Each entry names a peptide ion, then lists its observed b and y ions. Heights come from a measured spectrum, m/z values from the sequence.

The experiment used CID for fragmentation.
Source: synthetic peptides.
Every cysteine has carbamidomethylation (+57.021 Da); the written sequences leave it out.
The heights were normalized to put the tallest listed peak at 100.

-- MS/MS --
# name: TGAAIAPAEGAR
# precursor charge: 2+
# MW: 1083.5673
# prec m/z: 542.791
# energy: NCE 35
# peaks
159.076,1 "b2" | 175.119,1 "y1"
230.114,9 "b3" | 246.156,1 "y2"
301.151,21 "b4" | 303.178,2 "y3"
336.177,1 "y7++" | 392.719,1 "y8++"
414.235,46 "b5" | 428.238,2 "y9++"
432.220,1 "y4" | 463.756,4 "y10++"
485.272,32 "b6" | 492.267,1 "y11++"
503.257,1 "y5" | 582.325,1 "b7"
600.310,76 "y6" | 653.362,1 "b8"
671.347,100 "y7" | 782.404,1 "b9"
784.431,33 "y8" | 839.426,1 "b10"
855.468,10 "y9" | 910.463,1 "b11"
926.505,1 "y10" | 983.527,1 "y11"

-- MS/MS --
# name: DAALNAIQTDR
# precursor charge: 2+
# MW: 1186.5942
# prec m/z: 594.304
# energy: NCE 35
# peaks
175.119,1 "y1" | 187.071,7 "b2"
258.108,46 "b3" | 290.146,15 "y2"
371.193,33 "b4" | 391.194,36 "y3"
409.212,3 "y7++" | 465.754,12 "y8++"
485.235,18 "b5" | 501.272,33 "y9++"
519.252,74 "y4" | 556.273,33 "b6"
632.336,58 "y5" | 669.357,32 "b7"
703.373,41 "y6" | 797.415,17 "b8"
817.416,100 "y7" | 898.463,11 "b9"
930.500,30 "y8" | 1001.537,6 "y9"
1013.490,4 "b10"

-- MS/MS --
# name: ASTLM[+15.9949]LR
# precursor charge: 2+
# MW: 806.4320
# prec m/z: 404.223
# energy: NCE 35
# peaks
159.076,31 "b2" | 175.119,13 "y1"
260.124,5 "b3" | 288.203,28 "y2"
325.189,94 "y5++" | 368.705,11 "y6++"
373.208,13 "b4" | 435.238,41 "y3"
520.244,16 "b5" | 548.323,40 "y4"
633.328,11 "b6" | 649.370,100 "y5"
736.402,2 "y6"